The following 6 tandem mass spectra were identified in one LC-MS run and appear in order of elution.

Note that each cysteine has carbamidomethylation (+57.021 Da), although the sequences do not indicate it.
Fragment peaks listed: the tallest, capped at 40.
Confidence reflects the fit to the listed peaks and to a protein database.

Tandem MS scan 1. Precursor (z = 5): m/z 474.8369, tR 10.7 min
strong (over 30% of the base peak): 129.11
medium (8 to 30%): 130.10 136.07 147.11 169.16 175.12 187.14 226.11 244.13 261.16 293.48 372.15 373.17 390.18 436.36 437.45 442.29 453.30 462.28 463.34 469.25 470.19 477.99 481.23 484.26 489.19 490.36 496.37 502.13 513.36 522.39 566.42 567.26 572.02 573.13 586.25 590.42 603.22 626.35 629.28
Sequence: KKEDDDEKPYHTINAPVENK - 99%
Calculated mass: 2369.1499 Da
From protein: Ribosome biogenesis protein NOP53 (CG1785, Q9W3C2)
Taxon: Drosophila melanogaster
Assigned peaks:
m/z 147.11: y1
m/z 261.16: y2
m/z 390.18: y3
m/z 489.19: y4
m/z 586.25: y5
m/z 244.13: y2-NH3
m/z 372.15: y3-H2O
m/z 484.26: b4-NH3
m/z 129.11: y1-H2O or b2++
m/z 136.07: imm(Y)

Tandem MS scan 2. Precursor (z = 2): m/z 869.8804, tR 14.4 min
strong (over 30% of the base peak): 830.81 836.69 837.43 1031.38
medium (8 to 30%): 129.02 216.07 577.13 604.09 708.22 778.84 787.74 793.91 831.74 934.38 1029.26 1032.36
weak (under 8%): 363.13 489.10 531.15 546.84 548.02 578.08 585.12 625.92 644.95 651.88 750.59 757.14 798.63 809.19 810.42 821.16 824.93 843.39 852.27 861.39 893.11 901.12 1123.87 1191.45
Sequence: SQFANCPPSSEQMQK - 99%
Calculated mass: 1737.7451 Da
From protein: Eukaryotic translation initiation factor 3 subunit M (eIF3m, Q7JVI3)
Taxon: Drosophila melanogaster
Assigned peaks:
m/z 837.43: y7
m/z 934.38: y8
m/z 1031.38: y9
m/z 1191.45: y10
m/z 216.07: b2
m/z 363.13: b3
m/z 708.22: b6
m/z 129.02: y1-H2O
m/z 531.15: b5-NH3
m/z 1032.36: y9 13C

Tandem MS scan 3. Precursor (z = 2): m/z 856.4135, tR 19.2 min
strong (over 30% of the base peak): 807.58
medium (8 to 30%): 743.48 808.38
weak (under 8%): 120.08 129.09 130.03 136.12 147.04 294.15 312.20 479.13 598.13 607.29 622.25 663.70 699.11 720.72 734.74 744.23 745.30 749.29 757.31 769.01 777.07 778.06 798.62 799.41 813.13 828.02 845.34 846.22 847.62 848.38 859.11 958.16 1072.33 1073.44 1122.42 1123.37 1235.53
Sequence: SAGGGFYNLTHQNAFK - 99%
Calculated mass: 1710.8114 Da
From protein: E3 SUMO-protein ligase RanBP2 (Nup358, A0A0B4K7J2)
Taxon: Drosophila melanogaster
Assigned peaks:
m/z 147.04: y1
m/z 294.15: y2
m/z 479.13: y4
m/z 607.29: y5
m/z 845.34: y7
m/z 1072.33: y9
m/z 1235.53: y10
m/z 129.09: y1-H2O
m/z 312.20: b5-H2O
m/z 622.25: b7-H2O
m/z 120.08: imm(F)
m/z 136.12: imm(Y)
m/z 1073.44: y9 13C

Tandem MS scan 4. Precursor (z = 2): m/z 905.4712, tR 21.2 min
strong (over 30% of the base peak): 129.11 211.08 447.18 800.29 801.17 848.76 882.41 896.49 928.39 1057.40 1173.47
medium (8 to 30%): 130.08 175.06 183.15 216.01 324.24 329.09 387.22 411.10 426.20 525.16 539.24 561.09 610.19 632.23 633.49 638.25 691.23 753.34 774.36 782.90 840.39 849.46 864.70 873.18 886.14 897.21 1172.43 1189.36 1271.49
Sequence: IPLSQVDEQPAAGSLER - 99%
Calculated mass: 1808.9268 Da
From protein: Rab11 interacting protein, isoform A (Rip11, Q9VWS3)
Taxon: Drosophila melanogaster
Assigned peaks:
m/z 175.06: y1
m/z 561.09: y5
m/z 632.23: y6
m/z 800.29: y8
m/z 928.39: y9
m/z 1057.40: y10
m/z 1172.43: y11
m/z 1271.49: y12
m/z 848.76: y16++
m/z 211.08: b2
m/z 324.24: b3
m/z 411.10: b4
m/z 539.24: b5
m/z 638.25: b6
m/z 753.34: b7
m/z 882.41: b8
m/z 691.23: y13-H2O++
m/z 183.15: a2
m/z 610.19: a6
m/z 896.49: precursor-H2O++
m/z 801.17: y8 13C

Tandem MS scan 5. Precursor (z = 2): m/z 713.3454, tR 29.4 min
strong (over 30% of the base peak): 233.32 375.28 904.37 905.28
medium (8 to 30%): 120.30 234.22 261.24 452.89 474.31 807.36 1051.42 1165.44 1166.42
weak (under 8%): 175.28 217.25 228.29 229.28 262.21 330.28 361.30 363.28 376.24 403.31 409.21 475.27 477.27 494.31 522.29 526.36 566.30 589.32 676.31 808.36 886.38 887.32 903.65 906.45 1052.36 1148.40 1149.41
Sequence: FLNFPMSDLGER - 99%
Calculated mass: 1424.6758 Da
Assigned peaks:
m/z 175.28: y1
m/z 361.30: y3
m/z 474.31: y4
m/z 589.32: y5
m/z 676.31: y6
m/z 807.36: y7
m/z 904.37: y8
m/z 452.89: y8++
m/z 1051.42: y9
m/z 526.36: y9++
m/z 1165.44: y10
m/z 261.24: b2
m/z 375.28: b3
m/z 522.29: b4
m/z 886.38: y8-H2O
m/z 887.32: y8-NH3
m/z 1148.40: y10-NH3
m/z 233.32: a2
m/z 494.31: a4
m/z 376.24: b3 13C
m/z 475.27: y4 13C
m/z 808.36: y7 13C
m/z 905.28: y8 13C
m/z 1052.36: y9 13C
m/z 1149.41: y10-NH3 13C
m/z 1166.42: y10 13C

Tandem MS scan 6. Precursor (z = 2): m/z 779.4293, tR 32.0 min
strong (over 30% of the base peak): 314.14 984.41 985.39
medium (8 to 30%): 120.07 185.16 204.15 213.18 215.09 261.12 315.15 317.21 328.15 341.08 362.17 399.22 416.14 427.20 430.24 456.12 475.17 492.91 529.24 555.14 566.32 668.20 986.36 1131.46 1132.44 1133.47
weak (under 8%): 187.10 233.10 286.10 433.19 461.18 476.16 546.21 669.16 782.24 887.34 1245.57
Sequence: VDVLFPNEDVLLGK - 99%
Calculated mass: 1556.8450 Da
From protein: HL05936p (Neos, Q7KLX0)
Taxon: Drosophila melanogaster
Assigned peaks:
m/z 204.15: y2
m/z 317.21: y3
m/z 430.24: y4
m/z 529.24: y5
m/z 887.34: y8
m/z 984.41: y9
m/z 492.91: y9++
m/z 1131.46: y10
m/z 566.32: y10++
m/z 215.09: b2
m/z 314.14: b3
m/z 427.20: b4
m/z 286.10: a3
m/z 399.22: a4
m/z 546.21: a5
m/z 120.07: imm(F)
m/z 985.39: y9 13C

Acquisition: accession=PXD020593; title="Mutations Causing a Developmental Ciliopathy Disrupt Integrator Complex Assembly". Species listed for the study: Drosophila melanogaster and Homo sapiens. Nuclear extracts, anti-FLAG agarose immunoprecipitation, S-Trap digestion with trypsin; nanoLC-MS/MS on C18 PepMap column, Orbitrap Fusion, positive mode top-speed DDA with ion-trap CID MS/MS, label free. The sample: strain: S2. Protease used: trypsin. MS used: Orbitrap Fusion. Fragment tolerance: 0.5 m/z.